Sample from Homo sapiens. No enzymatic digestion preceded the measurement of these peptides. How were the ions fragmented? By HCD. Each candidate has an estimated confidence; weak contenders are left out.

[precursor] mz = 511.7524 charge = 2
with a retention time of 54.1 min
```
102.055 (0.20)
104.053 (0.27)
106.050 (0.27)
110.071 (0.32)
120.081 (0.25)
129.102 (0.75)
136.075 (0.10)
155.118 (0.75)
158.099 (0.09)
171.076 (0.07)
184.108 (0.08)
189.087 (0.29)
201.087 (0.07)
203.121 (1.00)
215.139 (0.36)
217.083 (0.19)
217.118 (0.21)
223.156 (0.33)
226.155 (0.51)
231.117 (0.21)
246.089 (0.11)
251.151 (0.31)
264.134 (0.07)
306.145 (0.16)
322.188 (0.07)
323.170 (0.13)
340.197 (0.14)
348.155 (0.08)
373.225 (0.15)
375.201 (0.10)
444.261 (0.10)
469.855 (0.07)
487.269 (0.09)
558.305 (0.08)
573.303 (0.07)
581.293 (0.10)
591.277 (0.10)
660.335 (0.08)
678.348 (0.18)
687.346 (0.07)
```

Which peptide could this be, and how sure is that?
{"VMNPKFAES": "very high"}

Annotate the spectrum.
a2 (203.121), immonium M (104.053), y1 (106.050), immonium F (120.081), b2 (231.117), immonium E (102.055), y2-H2O (217.083), y6 (678.348), int PKF (373.225), int NPK (340.197), y5 (581.293), int PKFA (444.261), int NPKF (487.269), int FAE (348.155), y6-H2O (660.335), int PKFAE (573.303)

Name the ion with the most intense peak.
Ion: a2. m/z: 203.121. Corresponds to the first 2 residues (VM), charge 1+, minus CO.

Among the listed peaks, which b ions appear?
b2.

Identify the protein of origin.
Integrin beta-2 (ITGB2, P05107), residues 761 to 769.